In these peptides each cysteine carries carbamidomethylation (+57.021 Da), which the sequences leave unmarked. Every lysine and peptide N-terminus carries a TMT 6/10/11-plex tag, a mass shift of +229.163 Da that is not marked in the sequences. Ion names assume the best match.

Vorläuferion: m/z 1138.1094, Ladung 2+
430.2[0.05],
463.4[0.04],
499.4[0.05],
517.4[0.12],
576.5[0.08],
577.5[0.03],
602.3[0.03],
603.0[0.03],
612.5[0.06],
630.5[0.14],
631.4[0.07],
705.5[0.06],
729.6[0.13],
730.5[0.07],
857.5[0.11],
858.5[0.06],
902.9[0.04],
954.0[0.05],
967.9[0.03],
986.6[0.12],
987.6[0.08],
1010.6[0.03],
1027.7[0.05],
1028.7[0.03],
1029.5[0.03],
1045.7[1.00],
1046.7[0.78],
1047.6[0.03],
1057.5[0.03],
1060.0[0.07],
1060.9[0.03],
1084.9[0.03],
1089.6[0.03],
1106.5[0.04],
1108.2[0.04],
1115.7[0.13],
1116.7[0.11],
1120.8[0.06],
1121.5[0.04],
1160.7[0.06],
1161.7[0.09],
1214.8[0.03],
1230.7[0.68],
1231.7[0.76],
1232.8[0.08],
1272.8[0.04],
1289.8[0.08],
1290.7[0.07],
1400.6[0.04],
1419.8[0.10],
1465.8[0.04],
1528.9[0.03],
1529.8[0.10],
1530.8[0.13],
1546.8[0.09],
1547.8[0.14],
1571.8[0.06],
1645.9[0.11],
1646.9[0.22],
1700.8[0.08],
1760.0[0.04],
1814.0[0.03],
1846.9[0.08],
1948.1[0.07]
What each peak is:
mz,ion
463.4,y2
576.5,y3
705.5,y4
1045.7,y7
1160.7,y8
1289.8,y9
1546.8,y11
1645.9,y12
517.4,b3
630.5,b4
729.6,b5
857.5,b6
986.6,b7
1115.7,b8
1230.7,b9
1027.7,y7-H2O
1272.8,y9-NH3
1528.9,y11-H2O
1529.8,y11-NH3
499.4,b3-H2O
612.5,b4-H2O
577.5,y3 iso1
631.4,b4 iso1
730.5,b5 iso1
858.5,b6 iso1
987.6,b7 iso1
1046.7,y7 iso1
1116.7,b8 iso1
1290.7,y9 iso1
Assignment: VTSIVQEEDPNEELSK
Confidence in the match: 99%
PTMs: only the fixed ones
Precursor error: +2.0 ppm
Explained intensity: 63%
Bonds covered: 10 of 15
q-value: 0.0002
Precursor neutral mass: 2274.204 Da

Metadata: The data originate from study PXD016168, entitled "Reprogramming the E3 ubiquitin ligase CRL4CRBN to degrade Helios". Origin (species): Homo sapiens. Sample conditions: run type: fraction series; strain: Jurkat; material: cells; health: T-cell acute lymphoblastic leukemia cell line; time: 4 hours; tmt channels: vehicle (DMSO) x3, ALV1 1 µM, ALV2 1 µM; fraction: 20. The digesting enzyme was trypsin. Peptides were fragmented with CID and the spectra were recorded on Orbitrap Fusion Lumos. Fragments were measured at unit resolution, so match them within 0.5 m/z.